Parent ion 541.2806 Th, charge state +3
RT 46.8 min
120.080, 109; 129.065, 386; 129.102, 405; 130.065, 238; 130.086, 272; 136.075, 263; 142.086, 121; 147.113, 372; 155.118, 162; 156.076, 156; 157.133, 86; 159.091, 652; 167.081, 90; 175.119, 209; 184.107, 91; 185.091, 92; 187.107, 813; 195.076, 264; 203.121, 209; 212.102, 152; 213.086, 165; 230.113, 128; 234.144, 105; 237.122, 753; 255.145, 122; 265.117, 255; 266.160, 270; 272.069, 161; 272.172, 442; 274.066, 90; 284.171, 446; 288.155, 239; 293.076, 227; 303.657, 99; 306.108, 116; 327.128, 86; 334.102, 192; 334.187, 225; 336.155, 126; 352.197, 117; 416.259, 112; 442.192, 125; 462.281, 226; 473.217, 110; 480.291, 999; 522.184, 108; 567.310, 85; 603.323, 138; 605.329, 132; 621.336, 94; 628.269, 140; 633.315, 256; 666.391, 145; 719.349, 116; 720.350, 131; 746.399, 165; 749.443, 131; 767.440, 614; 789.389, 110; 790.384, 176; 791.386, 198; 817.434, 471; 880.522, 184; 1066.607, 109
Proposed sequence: NPDTQWITK(+58.01)PVHK
Probability: 75%
Measured neutral mass: 1620.820 Da
Peak identities:
147.11  y1
284.17  y2
480.29  y4
666.39  y5
767.44  y6
880.52  y7
1066.61  y8
212.10  b2
327.13  b3
129.10  y1-H2O
130.09  y1-NH3
266.16  y2-H2O
462.28  y4-H2O
195.08  b2-NH3
184.11  a2
334.19  internal PVH
442.19  internal PDTQ
628.27  internal PDTQW
159.09  imm. W

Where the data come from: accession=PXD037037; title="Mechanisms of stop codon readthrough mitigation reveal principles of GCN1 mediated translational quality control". The study's record names Caenorhabditis elegans and Homo sapiens. The peptides come from proteins digested with trypsin. Mass spectrometer: Q Exactive HF. Fragmentation method: HCD.